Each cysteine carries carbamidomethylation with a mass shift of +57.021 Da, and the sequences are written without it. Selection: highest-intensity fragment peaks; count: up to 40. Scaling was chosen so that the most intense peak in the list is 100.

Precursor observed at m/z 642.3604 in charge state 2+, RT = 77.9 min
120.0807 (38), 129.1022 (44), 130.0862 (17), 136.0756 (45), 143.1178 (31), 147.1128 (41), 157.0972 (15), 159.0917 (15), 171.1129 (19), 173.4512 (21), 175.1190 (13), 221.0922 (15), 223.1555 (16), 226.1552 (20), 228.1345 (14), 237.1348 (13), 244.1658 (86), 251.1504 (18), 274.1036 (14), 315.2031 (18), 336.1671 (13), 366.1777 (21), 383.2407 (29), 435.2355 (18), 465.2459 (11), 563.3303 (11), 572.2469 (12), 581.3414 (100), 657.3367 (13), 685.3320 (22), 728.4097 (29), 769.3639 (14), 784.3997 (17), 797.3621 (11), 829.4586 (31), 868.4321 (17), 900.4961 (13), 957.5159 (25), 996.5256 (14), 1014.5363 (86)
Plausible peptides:
  VGIGGATFPTHVK (confidence 0.99)
PTMs: none
Chemical formula: C59H94N16O16
Monoisotopic mass: 1282.7034 Da
Error: +2.2 ppm
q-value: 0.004
Protein's organism: Fusobacterium nucleatum
Peptide ends: one end was not made by the enzyme
Order taken from the database: V1-G2, P9-T10, H11-V12
Fragment ions: 147.1128 is y(1), 383.2407 is y(3), 581.3414 is y(5), 728.4097 is y(6), 829.4586 is y(7), 900.4961 is y(8), 957.5159 is y(9), 1014.5363 is y(10), 157.0972 is b(2), 130.0862 is y(1)-NH3, 563.3303 is y(5)-H2O, 996.5256 is y(10)-H2O, 129.1022 is a(2), 143.1178 is int GI-CO, 171.1129 is int GI, 228.1345 is int GIG, 237.1348 is int HV, 336.1671 is int PTH, 435.2355 is int PTHV, 120.0807 is imm(F)

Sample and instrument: Sample from Fusobacterium nucleatum subsp. nucleatum ATCC 23726. Sample details: strain: ATCC 23726; material: cells; genome: NZ_CP028109.1. The digesting enzyme was trypsin. Instrument: Orbitrap Fusion, HCD.